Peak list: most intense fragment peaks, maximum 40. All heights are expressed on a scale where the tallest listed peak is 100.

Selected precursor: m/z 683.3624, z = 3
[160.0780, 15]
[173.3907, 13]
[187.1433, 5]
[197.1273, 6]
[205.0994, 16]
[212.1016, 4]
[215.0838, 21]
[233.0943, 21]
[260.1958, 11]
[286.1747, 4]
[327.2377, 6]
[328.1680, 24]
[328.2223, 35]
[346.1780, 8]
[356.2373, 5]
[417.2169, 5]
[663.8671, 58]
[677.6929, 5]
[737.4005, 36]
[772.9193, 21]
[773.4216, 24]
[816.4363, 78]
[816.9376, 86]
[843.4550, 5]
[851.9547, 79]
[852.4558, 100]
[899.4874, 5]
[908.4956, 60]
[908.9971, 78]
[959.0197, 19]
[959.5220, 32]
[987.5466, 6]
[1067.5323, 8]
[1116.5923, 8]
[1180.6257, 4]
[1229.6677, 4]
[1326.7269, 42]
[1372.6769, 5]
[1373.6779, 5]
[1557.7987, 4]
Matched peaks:
  205.0994 a2
  215.0838 b2-H2O
  233.0943 b2
  260.1958 y2
  286.1747 int TLA
  328.1680 b3-H2O
  346.1780 b3
  417.2169 b4
  663.8671 y11++
  677.6929 precursor-NH3+++
  737.4005 y12++
  772.9193 y13++
  773.4216 y13++ M+1
  816.4363 y14++
  816.9376 y14++ M+1
  851.9547 y15++
  852.4558 y15++ M+1
  899.4874 y16-H2O++
  908.4956 y16++
  908.9971 y16++ M+1
  959.0197 y17++
  959.5220 y17++ M+1
  987.5466 y8
  1116.5923 y9
  1229.6677 y10
  1326.7269 y11
Likeliest peptide: MTLASAFPLEEELRAEIK, 0.99
Mods: none
Elemental formula: C91H150N22O29S
Calculated mass: 2047.0660 Da
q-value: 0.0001
Organism: Ferrimicrobium acidiphilum
Measured neutral mass: 2047.065 Da
Stretches of unproven order: E11-E16, I17-K18

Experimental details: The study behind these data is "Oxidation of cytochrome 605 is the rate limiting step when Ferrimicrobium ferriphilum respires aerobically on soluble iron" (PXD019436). Sample source (organism): Ferrimicrobium acidiphilum DSM 19497. Cells lysed in 1% SDS with sonication, reduced with TCEP, alkylated with iodoacetamide, chloroform-methanol precipitated, trypsin digested, SepPak cleaned, basic reverse phase fractionated into 12 fractions; nano C18 LC on Orbitrap Fusion, DDA HCD. Experimental condition: run type: fraction series; strain: DSM 19497; material: cells; fraction: basic reverse phase fraction 11. Protease for the digest: trypsin. Mass spectrometer: Orbitrap Fusion. Fragmentation method: HCD.